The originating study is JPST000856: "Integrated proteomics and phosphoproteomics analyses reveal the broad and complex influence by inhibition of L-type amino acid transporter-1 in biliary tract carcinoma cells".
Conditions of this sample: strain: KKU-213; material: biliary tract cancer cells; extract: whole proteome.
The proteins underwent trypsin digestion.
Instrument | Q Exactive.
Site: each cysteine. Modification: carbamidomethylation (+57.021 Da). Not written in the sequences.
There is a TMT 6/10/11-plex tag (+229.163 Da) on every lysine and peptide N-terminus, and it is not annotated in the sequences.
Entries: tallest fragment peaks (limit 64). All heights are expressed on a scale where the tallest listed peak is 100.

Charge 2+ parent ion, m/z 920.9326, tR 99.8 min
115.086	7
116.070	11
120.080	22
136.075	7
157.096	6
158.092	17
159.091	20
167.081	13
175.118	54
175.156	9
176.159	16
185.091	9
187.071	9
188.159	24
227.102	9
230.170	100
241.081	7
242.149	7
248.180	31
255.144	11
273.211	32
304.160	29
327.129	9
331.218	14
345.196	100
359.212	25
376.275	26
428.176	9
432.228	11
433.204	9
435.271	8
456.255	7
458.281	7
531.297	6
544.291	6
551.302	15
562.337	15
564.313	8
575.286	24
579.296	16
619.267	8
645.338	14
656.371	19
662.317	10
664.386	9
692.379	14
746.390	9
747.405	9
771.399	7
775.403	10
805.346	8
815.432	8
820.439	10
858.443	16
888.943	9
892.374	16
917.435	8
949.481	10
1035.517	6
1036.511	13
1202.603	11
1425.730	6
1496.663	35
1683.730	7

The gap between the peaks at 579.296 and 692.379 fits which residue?
The gap comes to 113.083. The residue that fits is leucine or isoleucine (L/I), residue mass 113.084.

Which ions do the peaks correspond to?
120.080 imm F | 158.092 y1-NH3 | 159.091 imm W | 175.118 y1 | 230.170 cleaved tag | 304.160 y2 | 345.196 b1 | 432.228 b2 | 433.204 y3 | 551.302 a3 | 579.296 b3 | 619.267 y5 | 664.386 a4 | 692.379 b4 | 805.346 y6 | 820.439 b5 | 892.374 y7 | 949.481 b6 | 1036.511 b7 | 1496.663 y12

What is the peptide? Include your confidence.
1. N(deam)SFLQESWGEEER (confidence 0.99)

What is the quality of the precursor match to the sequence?
Compared with the calculated m/z (920.9312), the error amounts to +1.5 ppm.